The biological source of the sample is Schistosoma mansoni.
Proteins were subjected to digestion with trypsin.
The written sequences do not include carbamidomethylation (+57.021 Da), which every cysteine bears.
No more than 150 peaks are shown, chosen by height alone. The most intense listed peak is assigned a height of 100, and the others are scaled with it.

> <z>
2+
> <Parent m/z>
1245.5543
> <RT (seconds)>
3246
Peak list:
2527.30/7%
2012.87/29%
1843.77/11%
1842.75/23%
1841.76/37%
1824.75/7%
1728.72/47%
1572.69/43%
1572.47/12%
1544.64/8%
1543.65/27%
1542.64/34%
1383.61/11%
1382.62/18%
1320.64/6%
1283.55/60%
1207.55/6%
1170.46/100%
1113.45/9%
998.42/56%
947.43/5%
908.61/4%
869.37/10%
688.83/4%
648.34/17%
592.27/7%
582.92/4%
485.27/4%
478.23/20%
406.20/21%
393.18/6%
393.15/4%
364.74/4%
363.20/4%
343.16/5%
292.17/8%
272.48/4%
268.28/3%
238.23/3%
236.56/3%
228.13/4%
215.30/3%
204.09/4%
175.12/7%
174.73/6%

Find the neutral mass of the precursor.
Subtract 1.00728 from the m/z and multiply the result by 2: 2489.094 Da.

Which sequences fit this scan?
YKADGINWCVIGDENYGEGSSR (firm)

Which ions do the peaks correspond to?
175.12 (y1), 228.13 (IN internal), 292.17 (b2), 363.20 (b3), 406.20 (y4), 478.23 (b4), 592.27 (y6), 648.34 (b6), 869.37 (y8), 998.42 (y9), 1113.45 (y10), 1170.46 (y11), 1207.55 (b10), 1283.55 (y12), 1320.64 (b11), 1382.62 (y13), 1383.61 (y13 isotope), 1542.64 (y14), 1543.65 (y14 isotope), 1544.64 (y14 2nd isotope), 1728.72 (y15), 1824.75 (y16-H2O), 2012.87 (y18)

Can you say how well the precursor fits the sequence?
+0.9 ppm, based on a calculated m/z of 1245.5532.